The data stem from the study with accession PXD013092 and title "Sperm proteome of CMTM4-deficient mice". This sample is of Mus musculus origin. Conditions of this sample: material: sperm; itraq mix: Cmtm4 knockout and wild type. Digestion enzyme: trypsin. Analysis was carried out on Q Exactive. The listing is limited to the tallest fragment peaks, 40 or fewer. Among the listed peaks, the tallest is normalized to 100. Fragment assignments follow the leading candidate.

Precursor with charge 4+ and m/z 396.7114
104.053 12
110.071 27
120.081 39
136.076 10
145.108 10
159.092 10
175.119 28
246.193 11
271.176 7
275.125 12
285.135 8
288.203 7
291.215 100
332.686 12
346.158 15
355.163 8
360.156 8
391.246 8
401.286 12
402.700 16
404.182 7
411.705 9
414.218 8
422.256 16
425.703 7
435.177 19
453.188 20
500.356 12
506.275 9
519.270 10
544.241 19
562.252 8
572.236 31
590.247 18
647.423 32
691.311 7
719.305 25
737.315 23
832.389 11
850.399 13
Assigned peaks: y1 = 291.215 | imm F = 120.081 | b4-H2O = 572.236 | imm H = 110.071 | b5-H2O = 719.305 | b5 = 737.315 | b3 = 453.188 | b3-H2O = 435.177 | b4 = 590.247 | y2 = 422.256 | b6 = 850.399 | int(HH) = 275.125 | imm M = 104.053 | b6-H2O = 832.389 | imm W = 159.092 | y3-NH3 = 519.270 | intact tag = 145.108 | a4 = 562.252 | b5-H2O^2 = 360.156 | int(HF) = 285.135 | b6^2 = 425.703
Best match: EWHHFLVVNMK(+144.10) [99%]
Molecular formula: C72[13C]3H110N19[15N]O16S
Mass error: -2.2 ppm
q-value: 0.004
Residues whose order the peaks leave open: E1-H3, V7-N9